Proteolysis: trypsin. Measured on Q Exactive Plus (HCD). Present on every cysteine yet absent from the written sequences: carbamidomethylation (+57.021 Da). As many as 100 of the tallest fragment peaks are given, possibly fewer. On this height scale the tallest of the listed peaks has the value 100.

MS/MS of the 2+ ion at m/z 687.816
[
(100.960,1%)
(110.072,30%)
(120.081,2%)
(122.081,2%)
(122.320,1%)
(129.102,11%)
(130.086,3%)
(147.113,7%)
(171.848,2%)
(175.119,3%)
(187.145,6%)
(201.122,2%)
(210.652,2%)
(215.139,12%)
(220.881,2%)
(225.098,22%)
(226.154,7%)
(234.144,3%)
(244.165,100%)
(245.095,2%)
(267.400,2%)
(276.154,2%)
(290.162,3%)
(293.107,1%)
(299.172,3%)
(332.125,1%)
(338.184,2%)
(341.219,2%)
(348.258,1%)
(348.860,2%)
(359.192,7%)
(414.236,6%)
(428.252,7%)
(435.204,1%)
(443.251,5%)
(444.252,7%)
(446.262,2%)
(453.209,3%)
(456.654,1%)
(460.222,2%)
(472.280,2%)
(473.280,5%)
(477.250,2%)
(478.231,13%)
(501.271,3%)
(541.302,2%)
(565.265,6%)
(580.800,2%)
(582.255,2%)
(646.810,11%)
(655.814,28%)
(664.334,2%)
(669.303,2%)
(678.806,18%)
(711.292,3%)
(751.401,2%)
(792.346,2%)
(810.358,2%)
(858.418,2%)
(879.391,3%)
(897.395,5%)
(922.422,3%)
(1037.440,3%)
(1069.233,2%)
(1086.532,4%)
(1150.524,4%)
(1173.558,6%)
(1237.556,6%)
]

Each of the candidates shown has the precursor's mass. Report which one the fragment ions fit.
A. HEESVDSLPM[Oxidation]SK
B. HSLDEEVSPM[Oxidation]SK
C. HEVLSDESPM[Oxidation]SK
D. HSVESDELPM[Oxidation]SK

B

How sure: very strong
Annotation:
- Imm-H, 110.07
- y(1)-18, 129.10
- y(1)-17, 130.09
- y(1), 147.11
- b(2), 225.10
- y(2), 234.14
- internal SPM[Oxidation], 332.13
- b(3), 338.18
- y(4)-64, 414.24
- b(4)-18, 435.20
- b(4), 453.21
- y(4)-18, 460.22
- y(4), 478.23
- y(5), 565.27
- b(5), 582.26
- precursor-64^2+, 655.81
- y(6), 664.33
- precursor-18^2+, 678.81
- b(6), 711.29
- b(7)-18, 792.35
- b(7), 810.36
- y(8)-64, 858.42
- b(8)-18, 879.39
- b(8), 897.40
- y(8), 922.42
- y(9), 1037.44
- y(10)-64, 1086.53
- y(10), 1150.52
- y(11)-64, 1173.56
- y(11), 1237.56